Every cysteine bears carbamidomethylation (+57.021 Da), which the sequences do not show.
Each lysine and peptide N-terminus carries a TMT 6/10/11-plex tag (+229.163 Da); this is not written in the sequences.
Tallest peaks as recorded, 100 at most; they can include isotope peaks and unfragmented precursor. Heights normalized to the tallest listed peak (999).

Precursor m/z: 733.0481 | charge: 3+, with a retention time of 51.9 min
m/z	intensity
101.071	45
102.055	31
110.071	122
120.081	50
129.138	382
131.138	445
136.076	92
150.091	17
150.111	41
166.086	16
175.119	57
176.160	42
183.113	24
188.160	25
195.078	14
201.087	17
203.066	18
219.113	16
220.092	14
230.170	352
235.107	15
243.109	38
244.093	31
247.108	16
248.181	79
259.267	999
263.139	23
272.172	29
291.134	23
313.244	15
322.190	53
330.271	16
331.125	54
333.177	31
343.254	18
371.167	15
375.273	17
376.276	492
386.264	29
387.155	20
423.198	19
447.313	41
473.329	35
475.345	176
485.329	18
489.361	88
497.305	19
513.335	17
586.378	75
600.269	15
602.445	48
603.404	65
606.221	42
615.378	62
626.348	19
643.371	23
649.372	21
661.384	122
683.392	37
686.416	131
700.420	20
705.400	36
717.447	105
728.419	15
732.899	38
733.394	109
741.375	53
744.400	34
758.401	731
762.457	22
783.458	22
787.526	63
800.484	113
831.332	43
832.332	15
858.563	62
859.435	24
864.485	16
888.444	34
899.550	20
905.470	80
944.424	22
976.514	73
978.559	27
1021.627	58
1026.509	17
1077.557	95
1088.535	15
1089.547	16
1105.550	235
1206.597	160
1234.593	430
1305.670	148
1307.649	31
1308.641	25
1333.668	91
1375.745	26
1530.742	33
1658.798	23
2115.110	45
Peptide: RQEN(+0.98)FAEEVM(+15.99)NQVK, very high, 99%
Modifications: deamidation on N4 and oxidation on M10
Error: -1.2 ppm
Cleavages seen: 11 of 13
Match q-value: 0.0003
Source protein: Elongation factor Ts (tsf, P80700)
Protein positions: 279-292
Protein's organism: Bacillus subtilis
Measured neutral mass: 2196.122 Da
Peak labels: imm(Q) 101.071, imm(E) 102.055, imm(F) 120.081, reporter ion 129.138, reporter ion 131.138, int(AE) 201.087, int(FA) 219.113, intact tag 230.170, int(NQ) 243.109, b3++ 322.190, y1 376.276, y2 475.345, b2-NH3 497.305, y3-NH3 586.378, y3 603.404, a3 615.378, b3-NH3 626.348, b3 643.371, y4-NH3 700.420, y4 717.447, b4-NH3 741.375, b4 758.401, y5-CH4SO 800.484, y5 864.485, b5-NH3 888.444, y6-CH4SO 899.550, b5 905.470, b6 976.514, a7 1077.557, b7 1105.550, a8 1206.597, b8 1234.593, a9 1305.670, b9 1333.668, y10-CH4SO 1375.745, b11-CH4SO 1530.742, b12-CH4SO 1658.798

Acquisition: The sample was obtained from Bacillus subtilis PY79. Sample details: strain: PY79; material: mature spores; extract: high pH reversed-phase peptide fraction; fraction: 2. Peptides were generated by digestion with trypsin. Spectrometer: Orbitrap Fusion.